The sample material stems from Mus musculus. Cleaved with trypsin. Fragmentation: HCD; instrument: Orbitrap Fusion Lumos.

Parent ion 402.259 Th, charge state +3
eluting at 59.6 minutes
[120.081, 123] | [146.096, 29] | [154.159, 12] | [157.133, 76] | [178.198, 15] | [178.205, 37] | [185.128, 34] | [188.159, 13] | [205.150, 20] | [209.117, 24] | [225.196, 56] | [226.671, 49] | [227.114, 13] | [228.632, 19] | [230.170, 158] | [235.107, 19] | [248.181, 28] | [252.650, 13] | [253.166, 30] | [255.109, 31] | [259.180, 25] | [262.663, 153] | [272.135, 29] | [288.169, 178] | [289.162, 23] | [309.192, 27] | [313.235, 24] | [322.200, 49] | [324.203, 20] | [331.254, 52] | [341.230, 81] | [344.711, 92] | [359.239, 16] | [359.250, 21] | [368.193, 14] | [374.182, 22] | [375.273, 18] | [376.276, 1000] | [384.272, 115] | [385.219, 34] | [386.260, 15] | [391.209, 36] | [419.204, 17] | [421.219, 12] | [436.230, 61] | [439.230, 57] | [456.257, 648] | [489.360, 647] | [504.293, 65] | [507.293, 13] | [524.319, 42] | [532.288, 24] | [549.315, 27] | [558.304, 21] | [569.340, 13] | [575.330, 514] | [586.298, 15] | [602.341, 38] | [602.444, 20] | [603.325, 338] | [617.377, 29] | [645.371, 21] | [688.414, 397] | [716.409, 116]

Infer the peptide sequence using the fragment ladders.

Taking the precursor at m/z 402.259 with its charge of 3+, we get a neutral mass of 1203.755 Da.

y series, reading in from the C-terminus, initial value water plus a proton (19.018):
y1 376.276: +357.258 = K(+229.16)
y2 489.360: +113.084 = L/I
y3 602.444: +113.084 = L/I
Last y ion to MH+: 602.32 = residues not identified by this step

From a start of one proton (1.007), the b ions read from the N-terminal end:
b2 185.128: +184.121 = a gap that may be A + L/I (this step gives no order)
b3 341.230: +156.102 = R
b4 456.257: +115.027 = D
b5 603.325: +147.068 = F
b6 716.409: +113.084 = L/I
The whole peptide (MH+ - H2O) lies 470.34 above the last b ion, matching a gap that may be K(+229.16) + L/I (this step gives no order)

Sequence with mass gaps: {184.121}RDFLLK(+229.16). Mass does not tell L from I, so L stands for either.

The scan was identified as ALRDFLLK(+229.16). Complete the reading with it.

- AL: calculated 184.121, observed 184.121
Calculated mass 1203.754 Da; observed 1203.755 Da.

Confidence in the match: 0.99
Peaks accounted for: 376.276 [y1] | 489.360 [y2] | 602.444 [y3] | 185.128 [b2] | 341.230 [b3] | 456.257 [b4] | 228.632 [b4++] | 603.325 [b5] | 716.409 [b6] | 359.250 [y1-NH3] | 324.203 [b3-NH3] | 439.230 [b4-NH3] | 586.298 [b5-NH3] | 157.133 [a2] | 313.235 [a3] | 575.330 [a5] | 688.414 [a6] | 272.135 [int(RD)] | 385.219 [int(LRD)] | 419.204 [int(RDF)] | 532.288 [int(LRDF)] | 120.081 [Imm-F] | 230.170 [cleaved tag]